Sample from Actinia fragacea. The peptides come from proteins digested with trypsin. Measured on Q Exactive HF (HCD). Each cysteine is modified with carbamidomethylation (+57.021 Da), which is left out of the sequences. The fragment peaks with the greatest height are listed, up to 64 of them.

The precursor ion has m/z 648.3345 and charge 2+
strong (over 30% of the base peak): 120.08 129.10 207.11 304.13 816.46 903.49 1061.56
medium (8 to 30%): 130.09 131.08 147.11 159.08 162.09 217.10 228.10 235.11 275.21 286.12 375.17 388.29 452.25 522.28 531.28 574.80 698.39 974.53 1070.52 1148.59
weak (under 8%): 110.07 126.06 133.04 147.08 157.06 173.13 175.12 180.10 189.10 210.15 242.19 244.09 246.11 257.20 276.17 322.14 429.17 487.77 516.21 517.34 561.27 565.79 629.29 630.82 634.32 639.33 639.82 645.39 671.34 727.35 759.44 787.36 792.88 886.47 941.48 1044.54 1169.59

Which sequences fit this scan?
FSSASGNQEIKK
Match confidence: 99%

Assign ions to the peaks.
147.11 is y1; 275.21 is y2; 388.29 is y3; 517.34 is y4; 645.39 is y5; 759.44 is y6; 816.46 is y7; 903.49 is y8; 452.25 is y8^2; 974.53 is y9; 487.77 is y9^2; 1061.56 is y10; 531.28 is y10^2; 1148.59 is y11; 574.80 is y11^2; 235.11 is b2; 322.14 is b3; 129.10 is y1-H2O; 130.09 is y1-NH3; 257.20 is y2-H2O; 886.47 is y8-NH3; 1044.54 is y10-NH3; 522.28 is y10-H2O^2; 565.79 is y11-H2O^2; 217.10 is b2-H2O; 304.13 is b3-H2O; 375.17 is b4-H2O; 207.11 is a2; 639.33 is prec-H2O^2; 639.82 is prec-NH3^2; 131.08 is int. SA-CO; 159.08 is int. SA; 228.10 is int. SSA-H2O; 242.19 is int. IK; 246.11 is int. SSA; 429.17 is int. GNQE; 120.08 is F immonium

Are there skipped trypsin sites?
The sequence shows 1: after K11.

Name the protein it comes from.
SH3 domain-binding glutamic acid-rich-like protein (LOC116303176, A0A6P8INB4, Actinia tenebrosa), residues 9 to 20.

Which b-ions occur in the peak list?
b2 and b3.

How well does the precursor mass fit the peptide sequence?
m/z calculated: 648.3331. Resulting error: +2.1 ppm.